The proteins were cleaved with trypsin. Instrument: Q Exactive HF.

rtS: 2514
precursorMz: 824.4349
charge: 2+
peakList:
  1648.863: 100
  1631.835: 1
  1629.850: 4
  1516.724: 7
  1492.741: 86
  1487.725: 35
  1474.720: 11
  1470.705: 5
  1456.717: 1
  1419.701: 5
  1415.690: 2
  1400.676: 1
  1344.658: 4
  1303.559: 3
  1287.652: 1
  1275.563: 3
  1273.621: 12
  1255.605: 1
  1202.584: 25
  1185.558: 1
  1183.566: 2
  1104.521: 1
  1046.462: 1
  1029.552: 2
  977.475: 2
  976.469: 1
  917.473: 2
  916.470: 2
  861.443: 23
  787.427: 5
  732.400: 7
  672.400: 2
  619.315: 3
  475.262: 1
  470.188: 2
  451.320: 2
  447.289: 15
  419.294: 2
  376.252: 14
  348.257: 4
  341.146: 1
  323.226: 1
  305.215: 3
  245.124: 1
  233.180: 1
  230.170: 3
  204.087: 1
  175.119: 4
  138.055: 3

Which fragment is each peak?
861.443,y9
447.289,b2
376.252,b1
732.400,y8
787.427,b5
175.119,y1
348.257,a1
305.215,cleaved tag
619.315,y7
1029.552,b7
419.294,a2
916.470,b6
672.400,b4
1183.566,y12-H2O
470.188,internal PQDE
977.475,y10 M+1
976.469,y10
475.262,y5
245.124,y2-NH3
1456.717,b13-NH3
1104.521,y11
341.146,internal PQD
1287.652,b11

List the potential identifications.
[TMTpro]-AAPQDELGSGGVSR - 99%

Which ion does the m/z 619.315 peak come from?
The peak at m/z 619.315 is assigned to y7, which represents the last 7 residues (GSGGVSR), charge 1+.